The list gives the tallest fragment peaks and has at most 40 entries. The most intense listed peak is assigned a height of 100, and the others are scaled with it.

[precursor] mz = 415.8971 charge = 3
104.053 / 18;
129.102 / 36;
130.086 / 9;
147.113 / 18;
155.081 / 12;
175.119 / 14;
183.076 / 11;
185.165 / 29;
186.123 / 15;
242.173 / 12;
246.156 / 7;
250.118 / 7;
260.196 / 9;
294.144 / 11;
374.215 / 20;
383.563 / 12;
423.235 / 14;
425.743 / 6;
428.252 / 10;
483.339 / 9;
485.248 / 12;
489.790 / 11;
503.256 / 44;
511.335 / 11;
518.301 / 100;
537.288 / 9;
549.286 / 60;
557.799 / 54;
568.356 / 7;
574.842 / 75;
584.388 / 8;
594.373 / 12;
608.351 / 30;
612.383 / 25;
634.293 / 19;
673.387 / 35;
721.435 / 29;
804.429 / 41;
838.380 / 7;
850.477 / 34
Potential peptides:
- ALRGLTMEQAR | almost certain
Modified residues: none
Formula: C51H92N18O16S
Precursor mass error: +2.8 ppm
Share of listed intensity explained: 22%
Cleavages seen: 6 of 10
From protein: Uncharacterized protein (Amuc_0353, B2UMY6)
Location: 264-274
Neutral mass: 1244.669 Da
Matched peaks: 104.05: immonium M, 175.12: y1, 246.16: y2, 374.22: y3, 483.34: a5, 485.25: y4-H2O, 503.26: y4, 511.34: b5, 584.39: a6, 594.37: b6-H2O, 612.38: b6, 634.29: y5
Looks chimeric with: VLGKELGKFTR, 3+, precursor 416.59. Ions: 423.24: y3, 608.35: y5, 721.44: y6, 850.48: y7

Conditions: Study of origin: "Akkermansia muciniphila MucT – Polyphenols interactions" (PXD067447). Taxon: Akkermansia muciniphila ATCC BAA-835. Sample conditions: strain: MucT (ATCC BAA-835); material: cells; medium: basal medium; treatment: vehicle control; time: 21 h. Digest: trypsin. These are HCD spectra acquired on Orbitrap Exploris 480.